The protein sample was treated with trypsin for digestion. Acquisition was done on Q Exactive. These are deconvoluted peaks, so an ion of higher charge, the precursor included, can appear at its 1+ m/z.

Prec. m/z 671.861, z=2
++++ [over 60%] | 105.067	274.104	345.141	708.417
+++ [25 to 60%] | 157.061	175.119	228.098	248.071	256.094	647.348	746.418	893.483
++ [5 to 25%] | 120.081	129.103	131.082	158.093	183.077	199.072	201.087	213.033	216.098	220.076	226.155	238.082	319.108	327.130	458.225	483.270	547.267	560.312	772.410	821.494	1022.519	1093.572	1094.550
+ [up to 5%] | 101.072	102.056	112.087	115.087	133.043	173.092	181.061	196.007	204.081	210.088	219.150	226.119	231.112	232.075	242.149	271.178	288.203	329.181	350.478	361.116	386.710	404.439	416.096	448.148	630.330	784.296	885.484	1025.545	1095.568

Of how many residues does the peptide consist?
Residues: 12.

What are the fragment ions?
175.12: y1+ | 547.27: y4+ | 772.41: y6+ | 386.71: y6++ | 274.10: b3+ | 345.14: b4+ | 458.23: b5+ | 158.09: y1-NH3+ | 483.27: y4-CH4SO+ | 708.42: y6-CH4SO+ | 199.07: b2-H2O+ | 256.09: b3-H2O+ | 327.13: b4-H2O+ | 102.06: a1+ | 216.10: int. SGA | 242.15: int. GAL | 329.18: int. SGAL | 101.07: imm(Q) | 112.09: imm(R-NH3)

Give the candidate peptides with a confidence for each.
  [Acetyl]-SSGALLPKPQM[Oxidation]R | very strong, 99%

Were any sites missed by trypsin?
None were missed.

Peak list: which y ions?
y1, y4 and y6.

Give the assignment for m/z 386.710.
That's y6++ at m/z 386.710, in other words the last 6 residues (PKPQMR), charge 2+.

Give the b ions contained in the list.
b3, b4 and b5.